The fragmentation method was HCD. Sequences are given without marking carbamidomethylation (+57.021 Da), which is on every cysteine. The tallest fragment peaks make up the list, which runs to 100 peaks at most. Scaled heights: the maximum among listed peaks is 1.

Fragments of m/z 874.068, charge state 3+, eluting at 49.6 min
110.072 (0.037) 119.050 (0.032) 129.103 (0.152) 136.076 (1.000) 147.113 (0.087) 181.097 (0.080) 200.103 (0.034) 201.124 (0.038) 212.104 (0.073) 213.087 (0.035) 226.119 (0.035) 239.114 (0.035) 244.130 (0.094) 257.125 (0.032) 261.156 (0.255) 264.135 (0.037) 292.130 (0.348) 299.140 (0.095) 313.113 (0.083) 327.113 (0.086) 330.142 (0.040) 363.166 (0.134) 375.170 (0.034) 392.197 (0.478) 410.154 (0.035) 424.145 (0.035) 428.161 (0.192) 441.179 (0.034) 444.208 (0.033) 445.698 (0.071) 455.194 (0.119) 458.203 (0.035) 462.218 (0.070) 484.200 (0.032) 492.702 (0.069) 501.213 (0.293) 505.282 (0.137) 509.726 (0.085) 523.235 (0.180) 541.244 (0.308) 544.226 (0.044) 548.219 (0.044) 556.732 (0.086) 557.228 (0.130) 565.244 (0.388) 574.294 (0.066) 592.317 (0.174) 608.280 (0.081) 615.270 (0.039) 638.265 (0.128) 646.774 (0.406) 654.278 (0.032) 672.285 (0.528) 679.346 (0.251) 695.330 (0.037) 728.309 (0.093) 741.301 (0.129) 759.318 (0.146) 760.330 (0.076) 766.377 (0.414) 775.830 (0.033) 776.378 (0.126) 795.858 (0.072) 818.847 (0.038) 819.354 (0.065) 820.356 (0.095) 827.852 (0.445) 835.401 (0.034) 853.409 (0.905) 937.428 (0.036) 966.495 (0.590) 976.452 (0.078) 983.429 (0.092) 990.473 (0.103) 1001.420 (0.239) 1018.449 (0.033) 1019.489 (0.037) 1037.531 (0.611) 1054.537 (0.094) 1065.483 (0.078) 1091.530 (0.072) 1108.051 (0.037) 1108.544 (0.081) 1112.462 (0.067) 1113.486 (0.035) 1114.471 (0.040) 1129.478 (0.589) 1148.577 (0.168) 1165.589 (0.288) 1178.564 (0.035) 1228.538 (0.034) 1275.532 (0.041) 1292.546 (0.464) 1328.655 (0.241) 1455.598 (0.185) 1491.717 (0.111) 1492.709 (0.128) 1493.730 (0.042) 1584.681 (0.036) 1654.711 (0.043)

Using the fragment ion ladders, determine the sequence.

A neutral mass of 2619.182 Da follows from the precursor at m/z 874.068 with charge 3+.

y series | from C-terminus | start H2O + H+ (19.018):
y1 147.113: +128.095 = K
y2 261.156: +114.043 = N
y3 392.197: +131.041 = M
y4 505.282: +113.085 = L/I
y5 592.317: +87.035 = S
y6 679.346: +87.029 = S
y7 766.377: +87.031 = S
y8 853.409: +87.032 = S
y9 966.495: +113.086 = L/I
y10 1037.531: +71.036 = A
y11 1165.589: +128.058 = Q
y12 1328.655: +163.066 = Y
y13 1491.717: +163.062 = Y
MH+ minus the last y ion: 1128.47 = an open gap

b series read N-terminus first; origin at a proton (1.007):
b? 327.113: +326.106 = an open gap
b? 428.161: +101.048 = T
b? 541.244: +113.083 = L/I
b? 672.285: +131.041 = M
b? 759.318: +87.033 = S
b? 1001.420: +242.102 = a gap, perhaps N + Q
b? 1129.478: +128.058 = Q
b? 1292.546: +163.068 = Y
b? 1455.598: +163.052 = Y
b? 1654.711: +199.113 = a gap, perhaps A + K, or A + Q

Putting the steps together: (326.106 Da)TLMS(242.102 Da)QYYQALSSSSLMNK. This is not a full sequence. L stands for leucine or isoleucine, which have the same mass.

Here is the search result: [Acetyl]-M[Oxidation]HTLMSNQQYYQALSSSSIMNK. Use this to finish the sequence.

[Acetyl]-M[Oxidation]H accounts for the 326.106 gap (calc. 326.105).
NQ accounts for the 242.102 gap (calc. 242.102).
Total: 2619.177 Da calculated, 2619.182 Da from the precursor.

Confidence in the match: 0.99
What each peak is: 110.072 -> Imm-H, 129.103 -> y1-H2O, 136.076 -> Imm-Y, 147.113 -> y1, 200.103 -> internal-QA, 201.124 -> internal-LS, 239.114 -> internal-HT, 244.130 -> y2-NH3, 257.125 -> internal-QQ, 261.156 -> y2, 264.135 -> internal-QY-CO, 292.130 -> internal-QY, 327.113 -> b2, 330.142 -> internal-SNQ, 363.166 -> internal-YQA, 375.170 -> y3-NH3, 392.197 -> y3, 410.154 -> b3-H2O, 428.161 -> b3, 455.194 -> internal-QYY, 458.203 -> internal-SNQQ, 492.702 -> b8-NH3++, 501.213 -> b8++, 505.282 -> y4, 523.235 -> b4-H2O, 541.244 -> b4, 556.732 -> b9-NH3++, 565.244 -> b9++, 592.317 -> y5, 638.265 -> b10-NH3++, 646.774 -> b10++, 654.278 -> b5-H2O, 672.285 -> b5, 679.346 -> y6, 728.309 -> b11++, 741.301 -> b6-H2O, 759.318 -> b6, 766.377 -> y7, 818.847 -> b13-H2O++, 819.354 -> b13-H2O++ iso1, 827.852 -> b13++, 835.401 -> y8-H2O, 853.409 -> y8, 937.428 -> b8-CH4SO, 966.495 -> y9, 1001.420 -> b8, 1037.531 -> y10, 1065.483 -> b9-CH4SO, 1112.462 -> b9-NH3, 1129.478 -> b9, 1165.589 -> y11, 1228.538 -> b21-H2O++, 1292.546 -> b10, 1328.655 -> y12, 1455.598 -> b11, 1491.717 -> y13, 1492.709 -> y13 iso1, 1654.711 -> b13